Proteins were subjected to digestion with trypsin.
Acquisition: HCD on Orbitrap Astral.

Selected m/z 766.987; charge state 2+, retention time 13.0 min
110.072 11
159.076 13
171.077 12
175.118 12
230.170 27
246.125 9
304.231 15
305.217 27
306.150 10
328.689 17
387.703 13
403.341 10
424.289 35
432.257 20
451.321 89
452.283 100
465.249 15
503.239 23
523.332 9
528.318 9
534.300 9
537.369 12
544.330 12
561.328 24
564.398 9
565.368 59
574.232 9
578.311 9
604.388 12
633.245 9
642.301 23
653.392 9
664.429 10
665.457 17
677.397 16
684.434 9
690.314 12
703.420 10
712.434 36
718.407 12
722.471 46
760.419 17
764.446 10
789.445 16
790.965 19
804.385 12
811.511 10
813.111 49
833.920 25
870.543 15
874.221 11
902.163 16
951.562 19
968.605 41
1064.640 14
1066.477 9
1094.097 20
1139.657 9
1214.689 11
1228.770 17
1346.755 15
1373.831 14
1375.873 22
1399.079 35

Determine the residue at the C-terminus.
Lysine [K].

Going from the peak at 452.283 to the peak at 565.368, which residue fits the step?
Gap of 113.085 observed, consistent with residue mass 113.084 for leucine or isoleucine (L/I).

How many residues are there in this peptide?
Residue count: 8.

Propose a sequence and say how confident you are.
[TMTpro]-FIFVGTLK[TMTpro]
Reliability: 99%

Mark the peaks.
| m/z | ion |
|---|---|
| 305.217 | tag ion |
| 424.289 | a1 |
| 451.321 | y1 |
| 452.283 | b1 |
| 537.369 | a2 |
| 564.398 | y2 |
| 565.368 | b2 |
| 665.457 | y3 |
| 684.434 | a3 |
| 712.434 | b3 |
| 722.471 | y4 |
| 811.511 | b4 |
| 951.562 | b6-H2O |
| 968.605 | y6 |
| 1064.640 | b7-H2O |

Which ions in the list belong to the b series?
b1, b2, b3 and b4.

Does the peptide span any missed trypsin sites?
None.

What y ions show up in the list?
y1, y2, y3, y4 and y6.